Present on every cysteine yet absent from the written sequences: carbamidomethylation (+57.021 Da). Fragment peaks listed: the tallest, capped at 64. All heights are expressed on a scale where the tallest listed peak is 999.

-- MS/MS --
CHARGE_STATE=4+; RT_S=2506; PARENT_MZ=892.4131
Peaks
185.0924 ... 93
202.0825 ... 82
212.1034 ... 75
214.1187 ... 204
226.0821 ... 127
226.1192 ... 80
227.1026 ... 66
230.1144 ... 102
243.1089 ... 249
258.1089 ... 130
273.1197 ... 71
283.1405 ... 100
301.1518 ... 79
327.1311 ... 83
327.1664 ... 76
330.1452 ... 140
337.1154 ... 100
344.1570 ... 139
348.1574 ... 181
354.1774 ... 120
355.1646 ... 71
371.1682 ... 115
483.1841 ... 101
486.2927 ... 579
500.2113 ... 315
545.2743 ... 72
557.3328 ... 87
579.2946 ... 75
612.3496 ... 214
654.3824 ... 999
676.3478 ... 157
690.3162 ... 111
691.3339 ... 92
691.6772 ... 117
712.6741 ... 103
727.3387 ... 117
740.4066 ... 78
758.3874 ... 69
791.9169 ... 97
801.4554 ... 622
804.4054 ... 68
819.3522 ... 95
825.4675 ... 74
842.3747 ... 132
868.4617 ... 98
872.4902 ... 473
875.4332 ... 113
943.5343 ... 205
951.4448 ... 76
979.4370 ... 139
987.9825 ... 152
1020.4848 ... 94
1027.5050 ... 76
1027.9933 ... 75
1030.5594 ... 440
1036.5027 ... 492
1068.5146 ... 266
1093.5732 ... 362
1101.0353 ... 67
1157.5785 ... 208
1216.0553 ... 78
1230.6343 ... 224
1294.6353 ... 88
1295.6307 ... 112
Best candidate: NQQEIPSYLNDEPPEGSMKDHPQQQPGM[+15.9949]LSR
ID confidence: 0.90
PTMs: oxidation on M28
Chemical formula: C149H232N44O54S2
Calculated monoisotopic mass: 3565.6202 Da
Precursor error: +0.9 ppm
Explained intensity: 32%
Backbone bonds with an ion: 9 of 30
Fragment annotation: 1036.5027 y(19)-CH4SO++; 1093.5732 y(10)-CH4SO; 500.2113 b(4); 1068.5146 y(19)++; 243.1089 b(2); 1230.6343 y(11)-CH4SO; 612.3496 y(6)-CH4SO; 1157.5785 y(10); 676.3478 y(6); 226.0821 b(2)-NH3; 371.1682 b(3); 1295.6307 y(11) M+1; 712.6741 y(19)+++; 483.1841 b(4)-NH3; 868.4617 y(8)-CH4SO; 1294.6353 y(11); 740.4066 y(7)-CH4SO; 579.2946 y(5); 804.4054 y(7)

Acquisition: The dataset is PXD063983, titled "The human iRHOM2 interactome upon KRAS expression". Sample from Homo sapiens. Sample conditions: material: cells (anti-HA immunoprecipitate); genotype: empty vector; treatment: KRAS G12V expression; medium: DMEM high glucose with 10% FBS; extract: anti-HA pull-down, on-bead tryptic digest. Proteins were subjected to digestion with trypsin. Instrument used: Q Exactive. Fragmentation used: HCD.